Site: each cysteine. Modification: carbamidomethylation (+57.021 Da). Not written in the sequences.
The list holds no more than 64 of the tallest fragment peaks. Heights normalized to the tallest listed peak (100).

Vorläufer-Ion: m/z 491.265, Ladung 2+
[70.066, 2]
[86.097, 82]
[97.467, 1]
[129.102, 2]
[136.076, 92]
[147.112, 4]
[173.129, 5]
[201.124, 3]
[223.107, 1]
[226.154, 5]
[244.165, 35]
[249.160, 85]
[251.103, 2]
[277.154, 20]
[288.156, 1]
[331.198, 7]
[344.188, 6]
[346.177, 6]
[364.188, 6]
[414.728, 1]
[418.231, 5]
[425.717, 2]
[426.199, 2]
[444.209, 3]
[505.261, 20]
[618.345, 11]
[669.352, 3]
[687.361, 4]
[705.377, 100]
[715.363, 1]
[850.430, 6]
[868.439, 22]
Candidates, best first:
* LYSISSSPK, 0.99
PTMs: none
Chemical formula: C44H72N10O15
Calculated mass: 980.5179 Da
Precursor neutral mass: 980.515 Da
Order not shown by the fragments: none
Annotated peaks: y1 147.112 | y2 244.165 | y3 331.198 | y4 418.231 | y5 505.261 | y6 618.345 | y7 705.377 | y8 868.439 | b2 277.154 | b3 364.188 | y1-H2O 129.102 | y2-H2O 226.154 | y7-H2O 687.361 | y7-H2O^2 344.188 | y8-H2O 850.430 | y8-H2O^2 425.717 | b3-H2O 346.177 | a2 249.160 | internal SI-CO 173.129 | internal SI 201.124 | internal YS-CO 223.107 | internal YS 251.103 | internal SIS 288.156 | imm(P) 70.066 | imm(L/I) 86.097 | imm(Y) 136.076

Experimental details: The sample was obtained from Methylocystis hydrogenophila. Conditions of this sample: strain: SC2; material: cells. Protein digestion was performed with trypsin. Instrument: Q Exactive.